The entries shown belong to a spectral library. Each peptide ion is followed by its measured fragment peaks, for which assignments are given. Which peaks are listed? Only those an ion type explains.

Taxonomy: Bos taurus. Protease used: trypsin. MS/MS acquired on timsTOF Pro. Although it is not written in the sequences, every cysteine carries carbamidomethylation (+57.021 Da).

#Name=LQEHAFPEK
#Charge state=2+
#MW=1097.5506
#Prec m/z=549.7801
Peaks
857.425 = 218 "y7"; 728.373 = 999 "y6"; 711.357 = 319 "y6-NH3"; 709.331 = 166 "b6-NH3"; 591.305 = 293 "y5";
579.284 = 645 "b5"; 520.276 = 508 "y4"; 508.244 = 502 "b4"; 493.243 = 288 "y8²⁺"; 484.234 = 299 "y8-H2O²⁺";
466.200 = 282 "int QEHA"; 429.215 = 337 "y7²⁺"; 412.206 = 296 "b7²⁺"; 373.205 = 627 "y3"; 371.191 = 276 "b3"
How sure: confident

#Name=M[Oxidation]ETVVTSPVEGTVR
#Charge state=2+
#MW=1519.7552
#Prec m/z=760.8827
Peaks
1520.754 = 580 "precursor"; 1244.680 = 176 "y12"; 1143.639 = 145 "y11"; 1044.565 = 622 "y10"; 945.493 = 999 "y9";
844.448 = 297 "y8"; 764.346 = 50 "b7"; 757.413 = 316 "y7"; 746.331 = 48 "b7-H2O"; 677.309 = 103 "b6";
659.303 = 59 "b6-H2O"; 613.315 = 27 "b6-CH4SO"; 576.267 = 260 "b5"; 558.253 = 58 "b5-H2O"; 477.202 = 173 "b4";
459.183 = 236 "b4-H2O"; 449.202 = 143 "a4"; 432.259 = 30 "y4"; 378.132 = 184 "b3"; 360.120 = 159 "b3-H2O";
277.084 = 128 "b2"; 213.088 = 57 "b2-CH4SO"
How sure: confident